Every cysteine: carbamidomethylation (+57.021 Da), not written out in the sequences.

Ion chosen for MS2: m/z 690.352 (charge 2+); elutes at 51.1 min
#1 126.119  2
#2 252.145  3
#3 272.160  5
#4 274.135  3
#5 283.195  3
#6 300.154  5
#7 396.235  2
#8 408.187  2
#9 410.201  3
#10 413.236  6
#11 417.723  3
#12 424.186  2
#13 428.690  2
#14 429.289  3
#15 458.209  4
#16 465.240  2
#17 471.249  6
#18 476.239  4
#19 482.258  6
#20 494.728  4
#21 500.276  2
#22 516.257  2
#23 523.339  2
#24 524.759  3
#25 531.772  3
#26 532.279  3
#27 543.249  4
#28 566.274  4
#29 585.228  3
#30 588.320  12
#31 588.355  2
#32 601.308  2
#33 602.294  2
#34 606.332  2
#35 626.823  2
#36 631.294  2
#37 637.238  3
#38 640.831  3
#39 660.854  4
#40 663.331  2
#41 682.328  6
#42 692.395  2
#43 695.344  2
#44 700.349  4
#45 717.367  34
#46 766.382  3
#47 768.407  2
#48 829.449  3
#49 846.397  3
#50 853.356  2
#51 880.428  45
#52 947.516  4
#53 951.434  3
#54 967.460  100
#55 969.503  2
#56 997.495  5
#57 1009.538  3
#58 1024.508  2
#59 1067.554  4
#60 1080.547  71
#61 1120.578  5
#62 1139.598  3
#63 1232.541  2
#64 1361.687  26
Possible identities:
1. EGIISYELHYR | secure
PTMs: none | Cleavages seen: 5 of 10 | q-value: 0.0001
Fragment ions: a3 at 272.16; b3 at 300.15; b4 at 413.24; y3-NH3 at 458.21; b5-H2O at 482.26; b5 at 500.28; y8-H2O²⁺ at 531.77; y4 at 588.32; b6 at 663.33; y5-NH3 at 700.35; y5 at 717.37; y6 at 880.43; y7 at 967.46; b9-H2O at 1024.51; y8 at 1080.55

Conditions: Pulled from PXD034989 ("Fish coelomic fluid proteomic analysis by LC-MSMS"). The protease here was trypsin. Recorded on timsTOF Pro.